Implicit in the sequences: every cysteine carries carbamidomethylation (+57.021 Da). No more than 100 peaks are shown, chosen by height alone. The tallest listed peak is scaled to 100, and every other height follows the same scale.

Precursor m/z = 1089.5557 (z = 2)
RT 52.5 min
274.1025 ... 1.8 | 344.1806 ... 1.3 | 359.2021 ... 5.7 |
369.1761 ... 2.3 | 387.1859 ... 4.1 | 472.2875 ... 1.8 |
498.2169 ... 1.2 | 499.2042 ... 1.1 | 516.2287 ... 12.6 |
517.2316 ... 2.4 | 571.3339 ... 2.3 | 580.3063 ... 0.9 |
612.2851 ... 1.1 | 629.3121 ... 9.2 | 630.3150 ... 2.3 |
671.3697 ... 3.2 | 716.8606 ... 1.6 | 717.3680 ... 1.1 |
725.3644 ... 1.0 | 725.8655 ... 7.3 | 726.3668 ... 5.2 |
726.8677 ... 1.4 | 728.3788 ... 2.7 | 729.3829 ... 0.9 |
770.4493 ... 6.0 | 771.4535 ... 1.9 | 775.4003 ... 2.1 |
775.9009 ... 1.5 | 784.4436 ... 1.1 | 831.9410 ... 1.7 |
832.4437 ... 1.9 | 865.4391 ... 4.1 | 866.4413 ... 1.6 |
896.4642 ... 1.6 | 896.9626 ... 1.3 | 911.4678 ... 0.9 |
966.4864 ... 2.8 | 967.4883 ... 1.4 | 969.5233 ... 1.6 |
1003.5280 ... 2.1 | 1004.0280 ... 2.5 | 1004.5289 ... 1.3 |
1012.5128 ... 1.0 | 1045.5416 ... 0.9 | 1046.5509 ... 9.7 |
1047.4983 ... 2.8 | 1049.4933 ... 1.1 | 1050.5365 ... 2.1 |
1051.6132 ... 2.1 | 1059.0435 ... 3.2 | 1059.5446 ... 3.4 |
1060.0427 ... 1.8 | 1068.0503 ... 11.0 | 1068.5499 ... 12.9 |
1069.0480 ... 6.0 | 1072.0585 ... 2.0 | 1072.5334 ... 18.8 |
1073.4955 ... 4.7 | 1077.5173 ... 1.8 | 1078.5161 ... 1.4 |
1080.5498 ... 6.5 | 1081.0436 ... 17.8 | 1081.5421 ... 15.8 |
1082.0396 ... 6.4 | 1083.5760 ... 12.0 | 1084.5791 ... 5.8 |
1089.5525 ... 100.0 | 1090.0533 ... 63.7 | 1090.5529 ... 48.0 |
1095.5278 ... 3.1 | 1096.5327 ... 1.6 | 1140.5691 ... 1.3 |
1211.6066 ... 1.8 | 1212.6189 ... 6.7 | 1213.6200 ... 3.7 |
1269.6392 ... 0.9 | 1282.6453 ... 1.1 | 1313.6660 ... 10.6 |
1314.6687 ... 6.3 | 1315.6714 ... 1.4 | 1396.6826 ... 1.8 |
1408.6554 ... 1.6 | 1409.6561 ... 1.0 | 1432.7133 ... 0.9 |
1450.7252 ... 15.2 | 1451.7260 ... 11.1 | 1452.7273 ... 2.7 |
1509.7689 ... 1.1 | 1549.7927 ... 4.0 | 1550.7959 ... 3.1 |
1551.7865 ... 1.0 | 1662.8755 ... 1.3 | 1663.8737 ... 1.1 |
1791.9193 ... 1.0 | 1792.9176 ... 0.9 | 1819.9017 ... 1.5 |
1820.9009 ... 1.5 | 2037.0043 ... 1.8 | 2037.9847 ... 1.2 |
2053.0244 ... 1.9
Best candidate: [Carbamyl]-ETIELVHTEPTDVAQLPSR (prob. 99%)
Chemical formula: C93H152N26O34
Precursor mass error: +0.2 ppm
Intensity explained: 81%
Organism: Homo sapiens
Observed mass: 2177.097 Da
Identified fragments: y3 = 359.2021 | y4 = 472.2875 | y7 = 770.4493 | y10 = 1083.5760 | y11 = 1212.6189 | y12 = 1313.6660 | y13 = 1450.7252 | y13(2+) = 725.8655 | y14 = 1549.7927 | y14(2+) = 775.4003 | y15 = 1662.8755 | y15(2+) = 831.9410 | y16 = 1791.9193 | y16(2+) = 896.4642 | y18(2+) = 1003.5280 | b2 = 274.1025 | b3 = 387.1859 | b4 = 516.2287 | b5 = 629.3121 | b6 = 728.3788 | b7 = 865.4391 | b8 = 966.4864 | b9 = 1095.5278 | b12 = 1408.6554 | b16 = 1819.9017 | y13-H2O = 1432.7133 | y13-H2O(2+) = 716.8606 | b3-H2O = 369.1761 | b4-H2O = 498.2169 | b9-H2O = 1077.5173 | prec-H2O(2+) = 1080.5498 | prec-NH3(2+) = 1081.0436 | prec(2+) = 1089.5525 | internal TIE = 344.1806 | b4 isotope = 517.2316 | b5 isotope = 630.3150 | y13-H2O(2+) isotope = 717.3680 | y13(2+) isotope = 726.3668 | y13(2+) 2nd isotope = 726.8677 | b6 isotope = 729.3829 | y7 isotope = 771.4535 | y14(2+) isotope = 775.9009 | y15(2+) isotope = 832.4437 | b7 isotope = 866.4413 | y16(2+) isotope = 896.9626 | b8 isotope = 967.4883 | y18(2+) isotope = 1004.0280 | y18(2+) 2nd isotope = 1004.5289 | b9-H2O isotope = 1078.5161 | prec-NH3(2+) isotope = 1081.5421 | prec-NH3(2+) 2nd isotope = 1082.0396 | y10 isotope = 1084.5791 | prec(2+) isotope = 1090.0533 | prec(2+) 2nd isotope = 1090.5529 | b9 isotope = 1096.5327 | y11 isotope = 1213.6200 | y12 isotope = 1314.6687 | y12 2nd isotope = 1315.6714 | b12 isotope = 1409.6561 | y13 isotope = 1451.7260 | y13 2nd isotope = 1452.7273 | y14 isotope = 1550.7959 | y14 2nd isotope = 1551.7865 | y15 isotope = 1663.8737 | y16 isotope = 1792.9176 | b16 isotope = 1820.9009

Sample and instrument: Species: Homo sapiens. Sample details: strain: BT-474; material: cultured breast cancer cells; extract: full proteome, hydrophilic strong anion exchange fractionation; fraction: 14. The digest was prepared with trypsin. Precursor fragmentation: HCD.